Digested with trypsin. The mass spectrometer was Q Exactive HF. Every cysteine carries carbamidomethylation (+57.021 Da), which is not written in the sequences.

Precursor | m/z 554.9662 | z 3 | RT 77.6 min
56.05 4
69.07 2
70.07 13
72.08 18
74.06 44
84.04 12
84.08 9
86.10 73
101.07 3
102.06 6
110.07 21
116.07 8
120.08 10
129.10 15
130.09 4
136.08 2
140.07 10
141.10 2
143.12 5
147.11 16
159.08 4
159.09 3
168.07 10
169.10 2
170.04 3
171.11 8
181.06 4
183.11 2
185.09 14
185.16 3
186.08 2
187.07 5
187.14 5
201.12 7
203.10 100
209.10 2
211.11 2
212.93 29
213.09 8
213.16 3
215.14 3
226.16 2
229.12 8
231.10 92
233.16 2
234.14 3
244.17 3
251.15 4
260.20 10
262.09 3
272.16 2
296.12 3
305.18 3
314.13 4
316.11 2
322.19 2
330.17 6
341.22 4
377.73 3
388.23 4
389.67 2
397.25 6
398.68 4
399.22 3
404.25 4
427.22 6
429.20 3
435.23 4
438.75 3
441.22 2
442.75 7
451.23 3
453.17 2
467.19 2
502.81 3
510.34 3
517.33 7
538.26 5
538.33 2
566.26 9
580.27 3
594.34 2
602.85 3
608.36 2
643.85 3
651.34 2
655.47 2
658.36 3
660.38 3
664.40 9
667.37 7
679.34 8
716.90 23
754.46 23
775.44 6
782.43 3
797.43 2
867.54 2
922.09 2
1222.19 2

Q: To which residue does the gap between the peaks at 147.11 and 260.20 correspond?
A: With a residue mass of 113.08, leucine or isoleucine (L/I) matches the gap of 113.09.

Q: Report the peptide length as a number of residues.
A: Residues: 14.

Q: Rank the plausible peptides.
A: TEVEEAHLPFLHLK
Assignment confidence: 0.99

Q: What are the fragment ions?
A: {"y1": 147.11, "y1++": 74.06, "y2": 260.20, "y3": 397.25, "y4": 510.34, "y6": 754.46, "y6++": 377.73, "y7": 867.54, "y8++": 502.81, "y9++": 538.33, "y10++": 602.85, "y11++": 667.37, "y12++": 716.90, "b2": 231.10, "b3": 330.17, "b7++": 398.68, "y1-H2O": 129.10, "y1-NH3": 130.09, "y11-H2O++": 658.36, "b2-H2O": 213.09, "b7-H2O++": 389.67, "a2": 203.10, "internal EV-CO": 201.12, "internal AH": 209.10, "internal EV-H2O": 211.11, "internal EV": 229.12, "internal HL": 251.15, "internal AHL": 322.19, "internal VEEA": 429.20, "internal EAHL": 451.23, "internal EEAH": 467.19, "internal PFLHL": 608.36, "imm(P)": 70.07, "imm(V)": 72.08, "imm(E-H2O)": 84.04, "imm(K-NH3)": 84.08, "imm(L/I)": 86.10, "imm(E)": 102.06, "imm(H)": 110.07, "imm(F)": 120.08}
Probable second peptide in the scan: ETTLFIVASK/2 at m/z 554.82, with y2 234.14, y3 305.18, y4 404.25, y5 517.33, y6 664.40